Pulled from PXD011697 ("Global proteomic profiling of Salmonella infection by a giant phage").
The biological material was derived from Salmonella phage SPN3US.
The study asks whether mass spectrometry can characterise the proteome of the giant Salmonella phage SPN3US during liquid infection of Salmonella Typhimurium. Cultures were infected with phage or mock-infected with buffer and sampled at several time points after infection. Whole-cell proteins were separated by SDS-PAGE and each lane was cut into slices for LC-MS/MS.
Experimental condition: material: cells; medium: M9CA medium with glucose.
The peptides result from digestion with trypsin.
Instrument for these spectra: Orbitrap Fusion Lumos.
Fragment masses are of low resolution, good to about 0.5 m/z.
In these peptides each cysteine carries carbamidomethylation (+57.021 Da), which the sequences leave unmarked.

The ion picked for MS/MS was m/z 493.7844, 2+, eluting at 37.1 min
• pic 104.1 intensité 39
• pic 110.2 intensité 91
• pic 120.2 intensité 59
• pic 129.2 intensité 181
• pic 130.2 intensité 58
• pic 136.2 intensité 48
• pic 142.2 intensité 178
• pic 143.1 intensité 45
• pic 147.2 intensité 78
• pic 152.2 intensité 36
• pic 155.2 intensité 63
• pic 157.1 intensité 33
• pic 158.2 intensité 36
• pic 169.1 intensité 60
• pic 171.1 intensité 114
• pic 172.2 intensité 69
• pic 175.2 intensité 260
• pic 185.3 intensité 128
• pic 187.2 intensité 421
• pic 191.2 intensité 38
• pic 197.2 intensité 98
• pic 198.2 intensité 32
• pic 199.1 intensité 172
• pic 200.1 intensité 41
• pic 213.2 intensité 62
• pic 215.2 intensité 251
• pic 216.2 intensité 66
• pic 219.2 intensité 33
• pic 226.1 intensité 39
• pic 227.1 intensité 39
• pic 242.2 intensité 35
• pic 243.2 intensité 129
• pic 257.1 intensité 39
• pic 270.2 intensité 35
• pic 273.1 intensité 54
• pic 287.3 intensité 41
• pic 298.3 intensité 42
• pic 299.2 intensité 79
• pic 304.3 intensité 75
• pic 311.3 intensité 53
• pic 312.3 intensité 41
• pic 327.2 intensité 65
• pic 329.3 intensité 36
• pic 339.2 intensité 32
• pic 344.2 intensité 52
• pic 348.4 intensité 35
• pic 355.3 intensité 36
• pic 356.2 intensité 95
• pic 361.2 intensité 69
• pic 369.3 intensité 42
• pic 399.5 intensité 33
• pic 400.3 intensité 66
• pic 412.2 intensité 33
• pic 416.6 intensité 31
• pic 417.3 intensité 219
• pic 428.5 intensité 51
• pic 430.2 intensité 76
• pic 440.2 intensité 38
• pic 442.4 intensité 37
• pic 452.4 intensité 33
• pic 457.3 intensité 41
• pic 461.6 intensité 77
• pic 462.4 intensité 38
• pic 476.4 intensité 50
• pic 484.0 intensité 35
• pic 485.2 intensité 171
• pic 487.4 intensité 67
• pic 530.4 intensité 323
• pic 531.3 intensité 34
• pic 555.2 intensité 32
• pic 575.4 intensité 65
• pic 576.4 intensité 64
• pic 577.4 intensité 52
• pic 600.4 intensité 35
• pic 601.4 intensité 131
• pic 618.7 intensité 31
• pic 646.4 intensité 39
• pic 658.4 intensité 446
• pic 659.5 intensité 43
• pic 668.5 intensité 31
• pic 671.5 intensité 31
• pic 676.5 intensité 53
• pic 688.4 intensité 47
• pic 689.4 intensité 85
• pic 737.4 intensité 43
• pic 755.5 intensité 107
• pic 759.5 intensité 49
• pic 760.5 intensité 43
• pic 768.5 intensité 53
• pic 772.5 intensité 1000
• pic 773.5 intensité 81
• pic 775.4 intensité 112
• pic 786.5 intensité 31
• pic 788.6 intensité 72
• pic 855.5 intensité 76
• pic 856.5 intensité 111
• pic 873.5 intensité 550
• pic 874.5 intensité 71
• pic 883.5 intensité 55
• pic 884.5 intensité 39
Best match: ITNGAIIER
Confidence: firm
Alternative assignments: none found
PTMs: none
Calculated mass: 985.5556 Da
Mass error: -1.4 ppm
Intensity explained: 51%
Bond coverage: 8 of 8
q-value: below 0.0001
Matched peaks: 175.2 y1 | 304.3 y2 | 417.3 y3 | 530.4 y4 | 601.4 y5 | 658.4 y6 | 772.5 y7 | 873.5 y8 | 215.2 b2 | 329.3 b3 | 457.3 b5 | 157.1 y1-H2O | 158.2 y1-NH3 | 400.3 y3-NH3 | 755.5 y7-NH3 | 855.5 y8-H2O | 856.5 y8-NH3 | 197.2 b2-H2O | 311.3 b3-H2O | 369.3 b4-NH3 | 187.2 a2 | 531.3 y4 13C | 659.5 y6 13C | 773.5 y7 13C | 874.5 y8 13C